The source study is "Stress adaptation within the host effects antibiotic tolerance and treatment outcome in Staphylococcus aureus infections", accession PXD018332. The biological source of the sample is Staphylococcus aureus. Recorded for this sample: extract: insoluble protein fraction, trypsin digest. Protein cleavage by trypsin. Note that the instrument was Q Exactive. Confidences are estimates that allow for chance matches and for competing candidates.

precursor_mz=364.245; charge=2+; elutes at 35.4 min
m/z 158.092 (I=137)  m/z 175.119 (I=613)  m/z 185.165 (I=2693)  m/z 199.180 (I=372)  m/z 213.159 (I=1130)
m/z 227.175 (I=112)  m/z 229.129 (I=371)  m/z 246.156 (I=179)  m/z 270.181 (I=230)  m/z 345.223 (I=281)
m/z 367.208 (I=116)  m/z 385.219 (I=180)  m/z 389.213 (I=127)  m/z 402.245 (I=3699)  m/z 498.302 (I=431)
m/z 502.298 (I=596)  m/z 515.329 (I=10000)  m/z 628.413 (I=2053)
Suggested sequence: VLLGVAR
Match confidence: very strong, 99%
Modified residues: none
Chemical formula: C33H62N10O8
Theoretical neutral mass: 726.4752 Da
Backbone bonds with an ion: 6 of 6
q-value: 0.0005
From protein: SsrA-binding protein (smpB, P66862)
Species: Staphylococcus aureus
Neutral mass: 726.475 Da
Residues whose order the peaks leave open: none
Peak annotations: 175.119 y1; 246.156 y2; 345.223 y3; 402.245 y4; 515.329 y5; 628.413 y6; 213.159 b2; 158.092 y1-NH3; 229.129 y2-NH3; 385.219 y4-NH3; 498.302 y5-NH3; 185.165 a2; 199.180 internal LL-CO; 227.175 internal LL; 270.181 internal LGV